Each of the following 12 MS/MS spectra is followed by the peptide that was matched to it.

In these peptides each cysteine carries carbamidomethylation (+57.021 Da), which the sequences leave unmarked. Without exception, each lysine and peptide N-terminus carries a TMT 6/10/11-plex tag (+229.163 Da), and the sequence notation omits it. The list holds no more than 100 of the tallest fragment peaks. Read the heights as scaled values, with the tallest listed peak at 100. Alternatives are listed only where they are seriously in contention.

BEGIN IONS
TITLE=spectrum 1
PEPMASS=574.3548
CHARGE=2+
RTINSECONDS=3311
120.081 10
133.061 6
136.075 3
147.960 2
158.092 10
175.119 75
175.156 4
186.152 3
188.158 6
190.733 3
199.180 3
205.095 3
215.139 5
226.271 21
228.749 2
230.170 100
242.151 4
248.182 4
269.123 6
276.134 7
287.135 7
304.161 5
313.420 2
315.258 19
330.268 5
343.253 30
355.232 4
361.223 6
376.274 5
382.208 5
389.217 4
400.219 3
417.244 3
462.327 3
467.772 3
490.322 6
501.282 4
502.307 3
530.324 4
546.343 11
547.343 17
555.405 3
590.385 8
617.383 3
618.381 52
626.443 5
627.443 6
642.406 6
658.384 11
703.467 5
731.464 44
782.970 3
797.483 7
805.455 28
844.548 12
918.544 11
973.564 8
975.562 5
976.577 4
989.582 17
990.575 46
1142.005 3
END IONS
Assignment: LFGALLER (confidence 0.99)
Error: -1.2 ppm; Protein: Nucleolar complex protein 4 homolog (NOC4L, Q9BVI4); Species: Homo sapiens
Fragment ions:
175.119  y1
304.161  y2
417.244  y3
530.324  y4
658.384  y6
805.455  y7
343.253  b1
490.322  b2
547.343  b3
618.381  b4
731.464  b5
844.548  b6
158.092  y1-NH3
287.135  y2-NH3
400.219  y3-NH3
315.258  a1
462.327  a2
590.385  a4
703.467  a5
205.095  int FG
242.151  int GAL
276.134  int FGA
355.232  int GALL
389.217  int FGAL
120.081  F immonium
230.170  whole tag

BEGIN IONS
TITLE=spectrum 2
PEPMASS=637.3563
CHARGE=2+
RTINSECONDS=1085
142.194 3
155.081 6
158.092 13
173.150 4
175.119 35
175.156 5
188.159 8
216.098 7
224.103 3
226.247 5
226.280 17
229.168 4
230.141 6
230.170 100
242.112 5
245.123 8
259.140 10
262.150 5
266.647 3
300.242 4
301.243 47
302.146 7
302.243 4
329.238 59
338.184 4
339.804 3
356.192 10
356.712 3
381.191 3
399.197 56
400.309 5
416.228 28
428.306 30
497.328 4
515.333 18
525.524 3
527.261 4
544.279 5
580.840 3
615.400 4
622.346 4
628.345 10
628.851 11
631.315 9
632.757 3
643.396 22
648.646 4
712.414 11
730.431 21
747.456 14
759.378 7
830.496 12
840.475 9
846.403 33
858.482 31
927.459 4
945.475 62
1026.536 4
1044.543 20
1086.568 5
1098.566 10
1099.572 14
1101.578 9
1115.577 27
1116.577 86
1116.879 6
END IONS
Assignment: VVSQSQPGSR (confidence 0.99)
Error: -0.7 ppm; Protein: Isoform 4 of CLIP-associating protein 1 (CLASP1, Q7Z460-4); Species: Homo sapiens
Fragment ions:
175.119  y1
262.150  y2
416.228  y4
544.279  y5
631.315  y6
759.378  y7
846.403  y8
945.475  y9
329.238  b1
428.306  b2
515.333  b3
643.396  b4
730.431  b5
858.482  b6
158.092  y1-NH3
245.123  y2-NH3
302.146  y3-NH3
399.197  y4-NH3
527.261  y5-NH3
927.459  y9-H2O
497.328  b3-H2O
712.414  b5-H2O
840.475  b6-H2O
301.243  a1
400.309  a2
615.400  a4
830.496  a6
628.345  p-H2O 2+
628.851  p-NH3 2+
155.081  int PG
216.098  int SQ
224.103  int PGS-H2O
242.112  int PGS
230.170  whole tag

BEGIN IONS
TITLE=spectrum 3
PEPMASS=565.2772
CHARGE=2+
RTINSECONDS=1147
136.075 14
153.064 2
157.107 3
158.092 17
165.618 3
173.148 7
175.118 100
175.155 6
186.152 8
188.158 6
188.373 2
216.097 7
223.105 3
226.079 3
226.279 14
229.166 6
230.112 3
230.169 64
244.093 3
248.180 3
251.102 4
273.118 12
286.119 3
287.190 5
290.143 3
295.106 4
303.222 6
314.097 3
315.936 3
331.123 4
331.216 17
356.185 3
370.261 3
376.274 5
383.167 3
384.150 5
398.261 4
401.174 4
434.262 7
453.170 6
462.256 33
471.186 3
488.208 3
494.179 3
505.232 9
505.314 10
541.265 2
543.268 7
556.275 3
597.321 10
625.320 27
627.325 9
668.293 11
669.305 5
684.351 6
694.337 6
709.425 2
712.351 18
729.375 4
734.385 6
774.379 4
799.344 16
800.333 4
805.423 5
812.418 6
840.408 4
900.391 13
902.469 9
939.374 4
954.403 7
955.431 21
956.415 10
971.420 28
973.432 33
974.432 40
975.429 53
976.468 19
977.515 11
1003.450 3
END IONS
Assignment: TMYSQDR (confidence 0.99)
Error: -3.4 ppm; Protein: Small ribosomal subunit protein mS22 (MRPS22, P82650); Species: Homo sapiens
Fragment ions:
175.118  y1
290.143  y2
505.232  y4
668.293  y5
799.344  y6
331.216  b1
462.256  b2
625.320  b3
712.351  b4
840.408  b5
955.431  b6
157.107  y1-H2O
158.092  y1-NH3
273.118  y2-NH3
401.174  y3-NH3
488.208  y4-NH3
694.337  b4-H2O
303.222  a1
434.262  a2
597.321  a3
684.351  a4
812.418  a5
556.275  p-H2O 2+
216.097  int SQ
223.105  int YS-CO
244.093  int QD
251.102  int YS
331.123  int SQD
136.075  Y immonium
230.169  whole tag

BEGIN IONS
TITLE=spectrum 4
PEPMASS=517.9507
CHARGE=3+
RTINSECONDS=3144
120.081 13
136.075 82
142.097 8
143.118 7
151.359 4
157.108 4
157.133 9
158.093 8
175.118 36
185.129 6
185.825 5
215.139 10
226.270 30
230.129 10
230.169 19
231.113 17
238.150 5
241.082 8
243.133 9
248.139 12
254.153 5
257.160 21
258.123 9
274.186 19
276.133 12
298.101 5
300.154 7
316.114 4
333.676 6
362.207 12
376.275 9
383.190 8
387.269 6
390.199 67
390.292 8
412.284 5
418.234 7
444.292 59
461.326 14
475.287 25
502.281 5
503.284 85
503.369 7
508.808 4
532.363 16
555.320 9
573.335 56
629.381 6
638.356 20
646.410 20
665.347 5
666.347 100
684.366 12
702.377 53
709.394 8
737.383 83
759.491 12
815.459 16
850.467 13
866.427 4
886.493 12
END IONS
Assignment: CLYALEEGIVR (confidence 0.99)
Error: -1.7 ppm; Protein: Large ribosomal subunit protein bL27m (MRPL27, Q9P0M9); Species: Homo sapiens
Fragment ions:
175.118  y1
274.186  y2
387.269  y3
444.292  y4
573.335  y5
702.377  y6
815.459  y7
886.493  y8
390.199  b1
503.284  b2
666.347  b3
737.383  b4
850.467  b5
157.108  y1-H2O
158.093  y1-NH3
257.160  y2-NH3
555.320  y5-H2O
684.366  y6-H2O
362.207  a1
475.287  a2
638.356  a3
157.133  int AL-CO
185.129  int AL
215.139  int LE-CO
243.133  int LE
298.101  int EEG-H2O
300.154  int EGI
316.114  int EEG
136.075  Y immonium
230.169  whole tag

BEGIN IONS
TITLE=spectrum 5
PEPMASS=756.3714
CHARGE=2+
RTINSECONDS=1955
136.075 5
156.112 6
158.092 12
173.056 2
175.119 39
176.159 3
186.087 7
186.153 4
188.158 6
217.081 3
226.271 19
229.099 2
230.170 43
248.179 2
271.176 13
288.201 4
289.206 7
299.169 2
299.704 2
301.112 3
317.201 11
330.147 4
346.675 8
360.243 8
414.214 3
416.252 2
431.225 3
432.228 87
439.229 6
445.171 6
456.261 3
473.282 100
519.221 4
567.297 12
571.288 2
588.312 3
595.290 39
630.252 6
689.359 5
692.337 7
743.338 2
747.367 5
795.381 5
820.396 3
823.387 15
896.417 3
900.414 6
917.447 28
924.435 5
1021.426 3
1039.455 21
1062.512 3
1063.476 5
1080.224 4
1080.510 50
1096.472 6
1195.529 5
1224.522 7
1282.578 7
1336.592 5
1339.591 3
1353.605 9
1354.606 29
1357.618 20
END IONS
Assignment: SDYPMTDGQLR (confidence 0.99)
Error: -0.4 ppm
Fragment ions:
175.119  y1
288.201  y2
473.282  y4
588.312  y5
689.359  y6
820.396  y7
917.447  y8
1080.510  y9
1195.529  y10
317.201  b1
432.228  b2
595.290  b3
692.337  b4
823.387  b5
924.435  b6
1039.455  b7
1096.472  b8
1224.522  b9
158.092  y1-NH3
271.176  y2-NH3
456.261  y4-NH3
571.288  y5-NH3
900.414  y8-NH3
1062.512  y9-H2O
1063.476  y9-NH3
414.214  b2-H2O
289.206  a1
567.297  a3
747.367  p-H2O 2+
173.056  int DG
186.087  int GQ
217.081  int TD
229.099  int PM
299.169  int GQL
301.112  int DGQ
330.147  int PMT
445.171  int PMTD
630.252  int PMTDGQ
136.075  Y immonium
230.170  whole tag

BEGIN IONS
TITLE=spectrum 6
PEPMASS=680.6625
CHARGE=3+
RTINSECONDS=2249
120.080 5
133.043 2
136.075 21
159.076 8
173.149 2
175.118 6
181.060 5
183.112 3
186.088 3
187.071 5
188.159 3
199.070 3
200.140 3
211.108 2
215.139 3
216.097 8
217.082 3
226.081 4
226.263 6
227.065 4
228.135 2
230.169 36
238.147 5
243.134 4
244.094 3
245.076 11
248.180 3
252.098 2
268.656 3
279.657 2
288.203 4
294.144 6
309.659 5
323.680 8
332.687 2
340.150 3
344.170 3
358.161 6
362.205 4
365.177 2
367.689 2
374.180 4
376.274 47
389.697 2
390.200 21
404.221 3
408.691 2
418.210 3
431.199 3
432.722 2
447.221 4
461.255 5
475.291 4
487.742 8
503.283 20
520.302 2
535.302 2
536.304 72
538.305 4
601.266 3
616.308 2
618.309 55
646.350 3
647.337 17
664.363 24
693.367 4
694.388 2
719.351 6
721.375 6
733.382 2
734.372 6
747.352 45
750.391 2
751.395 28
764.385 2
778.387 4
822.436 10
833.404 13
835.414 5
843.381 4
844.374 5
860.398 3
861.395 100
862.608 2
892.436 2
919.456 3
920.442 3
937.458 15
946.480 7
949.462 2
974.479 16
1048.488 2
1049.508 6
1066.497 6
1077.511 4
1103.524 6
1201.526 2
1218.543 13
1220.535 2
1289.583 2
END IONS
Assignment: CLDENLEDASQCK (confidence 0.99)
Error: -2.4 ppm; Protein: Cytochrome c oxidase assembly factor 6 homolog (COA6, Q5JTJ3); Species: Homo sapiens
Fragment ions:
376.274  y1
536.304  y2
268.656  y2 2+
664.363  y3
332.687  y3 2+
751.395  y4
822.436  y5
937.458  y6
1066.497  y7
390.200  b1
503.283  b2
618.309  b3
747.352  b4
861.395  b5
974.479  b6
1103.524  b7
1218.543  b8
1289.583  b9
646.350  y3-H2O
647.337  y3-NH3
733.382  y4-H2O
734.372  y4-NH3
367.689  y4-NH3 2+
919.456  y6-H2O
1048.488  y7-H2O
843.381  b5-H2O
844.374  b5-NH3
1201.526  b8-NH3
362.205  a1
475.291  a2
833.404  a5
946.480  a6
159.076  int AS
187.071  int DA
200.140  int NL-CO
215.139  int LE-CO
216.097  int SQ
217.082  int DE-CO
226.081  int EN-H2O
227.065  int DE-H2O
228.135  int NL
243.134  int LE
244.094  int EN
245.076  int DE
340.150  int LDE-H2O
358.161  int LDE
133.043  C(cam) immonium
230.169  whole tag

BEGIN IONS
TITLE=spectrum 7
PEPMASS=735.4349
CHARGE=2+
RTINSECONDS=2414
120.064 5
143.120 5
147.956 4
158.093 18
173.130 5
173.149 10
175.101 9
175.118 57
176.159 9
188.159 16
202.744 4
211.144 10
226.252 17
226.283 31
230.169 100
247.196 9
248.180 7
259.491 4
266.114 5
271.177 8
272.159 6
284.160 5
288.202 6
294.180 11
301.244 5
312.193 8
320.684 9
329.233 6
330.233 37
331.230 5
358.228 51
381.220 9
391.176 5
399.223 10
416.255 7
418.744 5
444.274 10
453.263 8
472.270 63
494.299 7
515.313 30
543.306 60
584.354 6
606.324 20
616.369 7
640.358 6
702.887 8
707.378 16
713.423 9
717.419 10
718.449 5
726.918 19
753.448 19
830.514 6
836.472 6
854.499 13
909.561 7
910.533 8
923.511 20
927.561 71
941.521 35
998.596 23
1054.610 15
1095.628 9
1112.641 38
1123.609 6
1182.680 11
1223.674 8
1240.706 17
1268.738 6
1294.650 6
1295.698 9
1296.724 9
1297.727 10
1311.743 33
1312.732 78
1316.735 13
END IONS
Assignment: QNAPLTSIQIR (confidence 0.99)
Error: -0.8 ppm; Protein: Protein NEDD1 (NEDD1, Q8NHV4); Species: Homo sapiens
Fragment ions:
175.118  y1
288.202  y2
416.255  y3
616.369  y5
717.419  y6
830.514  y7
927.561  y8
998.596  y9
1112.641  y10
358.228  b1
472.270  b2
543.306  b3
640.358  b4
753.448  b5
854.499  b6
941.521  b7
1054.610  b8
1182.680  b9
158.093  y1-NH3
271.177  y2-NH3
909.561  y8-H2O
910.533  y8-NH3
836.472  b6-H2O
923.511  b7-H2O
330.233  a1
444.274  a2
515.313  a3
726.918  p-NH3 2+
211.144  int PL
294.180  int PLT-H2O
312.193  int PLT
399.223  int PLTS
230.169  whole tag

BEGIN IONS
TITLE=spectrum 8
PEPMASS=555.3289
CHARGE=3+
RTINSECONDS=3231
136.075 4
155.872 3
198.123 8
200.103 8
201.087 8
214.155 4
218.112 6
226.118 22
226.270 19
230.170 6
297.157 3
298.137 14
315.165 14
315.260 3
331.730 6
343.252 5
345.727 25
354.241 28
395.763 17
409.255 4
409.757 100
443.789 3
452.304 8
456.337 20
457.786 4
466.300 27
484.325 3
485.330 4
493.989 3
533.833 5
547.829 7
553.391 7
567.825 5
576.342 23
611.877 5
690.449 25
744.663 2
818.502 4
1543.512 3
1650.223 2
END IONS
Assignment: LLPHQLYGVVPQA (confidence 0.99)
Error: -0.7 ppm; Protein: DNA repair protein XRCC1 (XRCC1, P18887); Species: Homo sapiens
Fragment ions:
218.112  y2
315.165  y3
343.252  b1
456.337  b2
553.391  b3
690.449  b4
345.727  b4 2+
818.502  b5
409.757  b5 2+
466.300  b6 2+
547.829  b7 2+
576.342  b8 2+
200.103  y2-H2O
201.087  y2-NH3
297.157  y3-H2O
298.137  y3-NH3
457.786  b6-NH3 2+
567.825  b8-NH3 2+
315.260  a1
198.123  int PQ-CO
226.118  int PQ
136.075  Y immonium
230.170  whole tag

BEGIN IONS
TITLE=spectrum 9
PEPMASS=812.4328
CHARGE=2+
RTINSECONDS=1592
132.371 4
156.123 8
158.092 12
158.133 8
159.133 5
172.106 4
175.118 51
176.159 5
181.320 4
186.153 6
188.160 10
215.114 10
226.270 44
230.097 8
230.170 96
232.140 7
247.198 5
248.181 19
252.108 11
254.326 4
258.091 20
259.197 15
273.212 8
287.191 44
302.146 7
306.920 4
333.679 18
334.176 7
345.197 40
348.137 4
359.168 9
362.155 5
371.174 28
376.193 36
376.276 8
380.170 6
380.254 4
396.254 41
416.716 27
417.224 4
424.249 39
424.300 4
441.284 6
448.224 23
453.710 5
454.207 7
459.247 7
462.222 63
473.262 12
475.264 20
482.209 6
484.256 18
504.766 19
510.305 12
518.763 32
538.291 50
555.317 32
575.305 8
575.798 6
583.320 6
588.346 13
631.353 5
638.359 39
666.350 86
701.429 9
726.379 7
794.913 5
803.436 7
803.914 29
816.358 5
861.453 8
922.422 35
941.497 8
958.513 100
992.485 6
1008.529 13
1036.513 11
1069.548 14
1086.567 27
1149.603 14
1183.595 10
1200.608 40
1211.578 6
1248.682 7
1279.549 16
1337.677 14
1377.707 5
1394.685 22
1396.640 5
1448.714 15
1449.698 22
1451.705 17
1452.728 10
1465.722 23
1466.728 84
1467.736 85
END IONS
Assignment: GHNQPCLLVGSGR (confidence 0.99)
Error: -0.2 ppm; Protein: Multifunctional protein CAD (CAD, P27708); Species: Homo sapiens
Fragment ions:
175.118  y1
232.140  y2
376.193  y4
475.264  y5
588.346  y6
701.429  y7
861.453  y8
958.513  y9
1086.567  y10
1200.608  y11
1337.677  y12
287.191  b1
424.249  b2
538.291  b3
666.350  b4
462.222  b6 2+
1036.513  b7
518.763  b7 2+
1149.603  b8
575.305  b8 2+
1248.682  b9
158.092  y1-NH3
215.114  y2-NH3
302.146  y3-NH3
359.168  y4-NH3
941.497  y9-NH3
1069.548  y10-NH3
1183.595  y11-NH3
453.710  b6-NH3 2+
259.197  a1
396.254  a2
510.305  a3
638.359  a4
1008.529  a7
803.436  p-H2O 2+
803.914  p-NH3 2+
230.097  int PC-CO
252.108  int HN
258.091  int PC
371.174  int PCL
484.256  int PCLL
230.170  whole tag

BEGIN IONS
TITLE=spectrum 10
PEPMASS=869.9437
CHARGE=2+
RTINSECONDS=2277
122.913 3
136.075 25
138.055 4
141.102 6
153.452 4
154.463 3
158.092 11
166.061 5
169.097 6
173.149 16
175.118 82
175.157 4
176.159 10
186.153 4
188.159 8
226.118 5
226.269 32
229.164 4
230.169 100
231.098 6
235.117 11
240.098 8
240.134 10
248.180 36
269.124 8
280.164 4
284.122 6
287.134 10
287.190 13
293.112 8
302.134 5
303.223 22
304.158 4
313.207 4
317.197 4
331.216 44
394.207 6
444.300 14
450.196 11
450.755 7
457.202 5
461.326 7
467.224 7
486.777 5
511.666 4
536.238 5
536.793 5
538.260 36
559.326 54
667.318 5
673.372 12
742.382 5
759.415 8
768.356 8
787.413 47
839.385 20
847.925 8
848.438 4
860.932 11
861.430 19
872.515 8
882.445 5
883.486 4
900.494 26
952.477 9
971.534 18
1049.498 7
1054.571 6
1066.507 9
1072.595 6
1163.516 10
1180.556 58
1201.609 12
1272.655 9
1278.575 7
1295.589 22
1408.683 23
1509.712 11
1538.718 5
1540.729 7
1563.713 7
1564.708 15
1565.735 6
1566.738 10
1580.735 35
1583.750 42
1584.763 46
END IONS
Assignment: TLDNNLATEAYER (confidence 0.99)
Error: -0.5 ppm; Protein: Serine/threonine-protein kinase MRCK alpha (CDC42BPA, Q5VT25); Species: Homo sapiens
Fragment ions:
175.118  y1
304.158  y2
467.224  y3
538.260  y4
768.356  y6
839.385  y7
952.477  y8
1066.507  y9
1180.556  y10
1295.589  y11
1408.683  y12
331.216  b1
444.300  b2
559.326  b3
673.372  b4
787.413  b5
900.494  b6
971.534  b7
1072.595  b8
1201.609  b9
1272.655  b10
158.092  y1-NH3
287.134  y2-NH3
450.196  y3-NH3
1049.498  y9-NH3
1163.516  y10-NH3
1278.575  y11-NH3
883.486  b6-NH3
1054.571  b8-H2O
303.223  a1
759.415  a5
860.932  p-H2O 2+
861.430  p-NH3 2+
231.098  int TE
284.122  int ATE-H2O
293.112  int YE
302.134  int ATE
457.202  int LDNN
136.075  Y immonium
230.169  whole tag

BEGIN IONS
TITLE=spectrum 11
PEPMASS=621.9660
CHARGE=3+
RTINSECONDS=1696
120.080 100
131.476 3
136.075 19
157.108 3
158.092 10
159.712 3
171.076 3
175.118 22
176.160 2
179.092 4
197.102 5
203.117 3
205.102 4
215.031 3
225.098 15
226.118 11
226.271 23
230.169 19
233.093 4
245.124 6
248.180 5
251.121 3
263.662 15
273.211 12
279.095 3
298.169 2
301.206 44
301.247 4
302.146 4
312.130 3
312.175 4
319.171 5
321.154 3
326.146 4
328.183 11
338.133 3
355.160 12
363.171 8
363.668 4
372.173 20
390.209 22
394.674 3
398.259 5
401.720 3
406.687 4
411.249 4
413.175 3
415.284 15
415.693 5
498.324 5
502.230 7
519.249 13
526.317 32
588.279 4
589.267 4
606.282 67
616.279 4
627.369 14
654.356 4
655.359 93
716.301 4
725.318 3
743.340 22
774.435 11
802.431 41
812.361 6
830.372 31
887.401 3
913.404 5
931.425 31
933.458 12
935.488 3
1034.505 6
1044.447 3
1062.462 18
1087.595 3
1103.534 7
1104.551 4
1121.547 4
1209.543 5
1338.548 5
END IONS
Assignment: APQEFMTSHSEAGSR (confidence 0.99)
Error: -1.2 ppm; Protein: ADP-dependent glucokinase (ADPGK, Q9BRR6); Species: Homo sapiens
Fragment ions:
175.118  y1
319.171  y3
390.209  y4
519.249  y5
606.282  y6
743.340  y7
372.173  y7 2+
830.372  y8
415.693  y8 2+
931.425  y9
1062.462  y10
1209.543  y11
301.206  b1
398.259  b2
526.317  b3
655.359  b4
802.431  b5
933.458  b6
1034.505  b7
1121.547  b8
157.108  y1-H2O
158.092  y1-NH3
245.124  y2-NH3
302.146  y3-NH3
502.230  y5-NH3
251.121  y5-H2O 2+
588.279  y6-H2O
363.171  y7-H2O 2+
812.361  y8-H2O
406.687  y8-H2O 2+
913.404  y9-H2O
1044.447  y10-H2O
1103.534  b8-H2O
273.211  a1
498.324  a3
627.369  a4
774.435  a5
197.102  int SH-CO
205.102  int MT-CO
225.098  int SH
226.118  int PQ
233.093  int MT
312.130  int SHS
326.146  int TSH
355.160  int PQE
413.175  int TSHS
120.080  F immonium
230.169  whole tag

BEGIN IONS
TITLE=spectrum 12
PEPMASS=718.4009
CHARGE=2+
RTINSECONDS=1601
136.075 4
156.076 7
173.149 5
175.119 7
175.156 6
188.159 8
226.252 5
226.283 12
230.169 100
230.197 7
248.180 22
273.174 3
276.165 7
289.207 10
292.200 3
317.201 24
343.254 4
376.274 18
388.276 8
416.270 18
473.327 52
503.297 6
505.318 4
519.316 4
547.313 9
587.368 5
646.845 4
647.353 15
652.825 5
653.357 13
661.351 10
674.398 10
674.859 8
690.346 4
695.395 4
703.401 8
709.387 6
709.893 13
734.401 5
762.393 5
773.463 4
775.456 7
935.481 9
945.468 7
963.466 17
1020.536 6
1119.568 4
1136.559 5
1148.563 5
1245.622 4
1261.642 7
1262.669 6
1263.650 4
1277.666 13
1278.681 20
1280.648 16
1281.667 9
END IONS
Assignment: SVMNTSNPK (confidence 0.99)
Error: -2.4 ppm; Protein: Probable phospholipid-transporting ATPase IIB (ATP9B, O43861); Species: Homo sapiens
Fragment ions:
376.274  y1
473.327  y2
587.368  y3
674.398  y4
775.456  y5
1020.536  y7
317.201  b1
416.270  b2
547.313  b3
661.351  b4
762.393  b5
963.466  b7
945.468  b7-H2O
289.207  a1
388.276  a2
519.316  a3
734.401  a5
935.481  a7
709.387  p-H2O 2+
709.893  p-NH3 2+
230.169  whole tag

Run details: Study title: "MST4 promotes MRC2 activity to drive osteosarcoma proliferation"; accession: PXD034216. The sample analysed here came from Homo sapiens. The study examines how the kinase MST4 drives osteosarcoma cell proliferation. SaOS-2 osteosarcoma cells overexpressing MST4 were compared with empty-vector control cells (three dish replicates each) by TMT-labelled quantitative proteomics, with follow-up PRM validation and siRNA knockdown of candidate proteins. Conditions of this sample: strain: SaOS-2; material: osteosarcoma cells; tmt mix: MST4 overexpression and empty vector control, three replicates each. The proteins had been digested by trypsin. The fragmentation method was HCD, and the measurements were made on Orbitrap Fusion.